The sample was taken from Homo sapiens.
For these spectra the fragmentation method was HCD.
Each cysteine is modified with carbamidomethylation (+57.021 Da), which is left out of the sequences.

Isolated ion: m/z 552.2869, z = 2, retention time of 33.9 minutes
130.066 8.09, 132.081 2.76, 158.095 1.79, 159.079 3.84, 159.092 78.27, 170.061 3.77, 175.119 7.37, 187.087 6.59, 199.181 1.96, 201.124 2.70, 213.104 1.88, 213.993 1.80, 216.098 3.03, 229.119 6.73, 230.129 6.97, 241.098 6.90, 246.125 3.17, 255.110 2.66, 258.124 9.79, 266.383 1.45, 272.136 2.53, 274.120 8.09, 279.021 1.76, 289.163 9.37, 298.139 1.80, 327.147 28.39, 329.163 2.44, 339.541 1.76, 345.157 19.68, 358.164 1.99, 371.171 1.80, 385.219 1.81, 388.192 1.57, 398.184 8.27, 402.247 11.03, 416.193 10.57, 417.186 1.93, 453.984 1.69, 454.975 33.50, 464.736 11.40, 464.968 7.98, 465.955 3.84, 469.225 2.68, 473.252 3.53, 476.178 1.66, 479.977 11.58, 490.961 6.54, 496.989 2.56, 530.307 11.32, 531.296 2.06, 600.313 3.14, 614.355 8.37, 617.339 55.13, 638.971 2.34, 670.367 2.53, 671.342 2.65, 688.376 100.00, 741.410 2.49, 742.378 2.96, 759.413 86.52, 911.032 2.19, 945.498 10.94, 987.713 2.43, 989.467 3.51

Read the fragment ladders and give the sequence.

The precursor, m/z 552.2869 with charge state 2+, has neutral mass 1102.559 Da.

y series read C-terminus first; origin at water plus a proton (19.018):
y1 175.119: +156.101 = R
y2 289.163: +114.044 = N
y3 402.247: +113.084 = L/I
y4 530.307: +128.060 = Q
y5 617.339: +87.032 = S
y6 688.376: +71.037 = A
y7 759.413: +71.037 = A
y8 945.498: +186.085 = W
Intact peptide (MH+) less the final y ion: 158.07 = possibly A + S, or G + T (order not shown)

b ladder, read from the N-terminal end, beginning with a proton (1.007):
b2 159.079: +158.072 = possibly A + S, or G + T (order not shown)
b3 345.157: +186.078 = W
b4 416.193: +71.036 = A

What the steps support is <158.072>WAASQLNR; they leave the rest open. Read L as L or I.

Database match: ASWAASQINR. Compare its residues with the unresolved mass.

The gap of 158.072 is AS, calculated 158.069.
Its calculated mass is 1102.552 Da, and the precursor gives 1102.559.

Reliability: 0.99
Matched peaks: 175.119 y1, 289.163 y2, 402.247 y3, 530.307 y4, 617.339 y5, 688.376 y6, 759.413 y7, 945.498 y8, 473.252 y8^2, 159.079 b2, 345.157 b3, 416.193 b4, 158.095 y1-17, 272.136 y2-17, 385.219 y3-17, 600.313 y5-17, 670.367 y6-18, 741.410 y7-18, 464.736 y8-17^2, 327.147 b3-18, 398.184 b4-18, 469.225 b5-18, 216.098 int SQ, 230.129 int WA-28, 246.125 int SW-28, 258.124 int WA, 274.120 int SW, 329.163 int WAA, 159.092 imm. W